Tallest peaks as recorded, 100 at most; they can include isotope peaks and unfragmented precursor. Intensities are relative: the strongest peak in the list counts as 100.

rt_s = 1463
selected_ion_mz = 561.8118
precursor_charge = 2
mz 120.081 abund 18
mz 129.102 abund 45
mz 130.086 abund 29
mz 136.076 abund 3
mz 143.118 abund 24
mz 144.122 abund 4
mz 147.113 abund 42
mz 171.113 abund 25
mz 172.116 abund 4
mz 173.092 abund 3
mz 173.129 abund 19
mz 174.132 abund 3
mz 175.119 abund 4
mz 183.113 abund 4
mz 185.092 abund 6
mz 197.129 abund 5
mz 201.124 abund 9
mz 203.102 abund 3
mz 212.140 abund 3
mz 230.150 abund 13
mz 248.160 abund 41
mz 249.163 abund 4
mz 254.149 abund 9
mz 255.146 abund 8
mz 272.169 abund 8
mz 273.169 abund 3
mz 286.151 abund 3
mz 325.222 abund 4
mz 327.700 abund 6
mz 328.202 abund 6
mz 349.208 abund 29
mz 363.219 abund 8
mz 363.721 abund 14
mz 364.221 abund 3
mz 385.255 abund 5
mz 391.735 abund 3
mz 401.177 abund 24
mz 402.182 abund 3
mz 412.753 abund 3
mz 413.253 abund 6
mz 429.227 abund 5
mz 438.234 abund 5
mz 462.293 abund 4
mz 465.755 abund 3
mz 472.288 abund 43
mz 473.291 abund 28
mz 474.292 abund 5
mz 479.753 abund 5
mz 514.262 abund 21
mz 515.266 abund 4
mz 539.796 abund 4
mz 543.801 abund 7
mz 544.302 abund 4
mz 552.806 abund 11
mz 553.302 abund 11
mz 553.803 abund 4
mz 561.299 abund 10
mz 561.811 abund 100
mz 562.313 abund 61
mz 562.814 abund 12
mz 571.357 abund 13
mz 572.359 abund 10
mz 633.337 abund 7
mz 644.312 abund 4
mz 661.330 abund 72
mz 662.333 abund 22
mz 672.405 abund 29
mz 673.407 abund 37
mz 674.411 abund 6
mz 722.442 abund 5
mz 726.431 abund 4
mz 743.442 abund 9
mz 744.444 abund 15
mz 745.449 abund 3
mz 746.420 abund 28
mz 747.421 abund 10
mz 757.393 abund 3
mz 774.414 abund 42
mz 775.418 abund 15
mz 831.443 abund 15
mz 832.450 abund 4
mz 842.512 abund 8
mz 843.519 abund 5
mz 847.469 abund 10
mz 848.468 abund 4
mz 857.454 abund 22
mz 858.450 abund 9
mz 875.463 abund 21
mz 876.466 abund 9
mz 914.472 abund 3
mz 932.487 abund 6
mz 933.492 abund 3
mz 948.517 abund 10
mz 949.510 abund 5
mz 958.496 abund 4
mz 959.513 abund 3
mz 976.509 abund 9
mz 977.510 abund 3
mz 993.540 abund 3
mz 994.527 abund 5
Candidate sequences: {"REDLFITTK": "90%", "REDIFITTK": "10%"}
Modifications: none
Calculated monoisotopic mass: 1121.6081 Da
Neutral mass: 1121.609 Da
Ion assignments, assuming the first:
147.113 → y1 +K
248.160 → y2 +T
349.208 → y3 +T
462.293 → y4 +I
722.442 → y6 +LF
286.151 → b2 +RE
401.177 → b3 +D
514.262 → b4 +L
661.330 → b5 +F
774.414 → b6 +I
875.463 → b7 +T
438.234 → b7^2
976.509 → b8 +T
129.102 → y1-H2O
130.086 → y1-NH3
230.150 → y2-H2O
757.393 → b6-NH3
857.454 → b7-H2O
429.227 → b7-H2O^2
958.496 → b8-H2O
479.753 → b8-H2O^2
633.337 → a5
746.420 → a6
847.469 → a7
948.517 → a8
552.806 → prec-H2O^2
561.811 → prec^2
185.092 → int(TT-H2O)
203.102 → int(TT)
120.081 → F immonium
249.163 → y2 M+1
402.182 → b3 M+1
515.266 → b4 M+1
553.302 → prec-H2O^2 M+1
553.803 → prec-H2O^2 M+2
562.313 → prec^2 M+1
562.814 → prec^2 M+2
662.333 → b5 M+1
747.421 → a6 M+1
775.418 → b6 M+1
848.468 → a7 M+1
858.450 → b7-H2O M+1
876.466 → b7 M+1
977.510 → b8 M+1

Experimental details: enzyme=trypsin. Tandem mass spectra were obtained on Q Exactive by means of HCD fragmentation.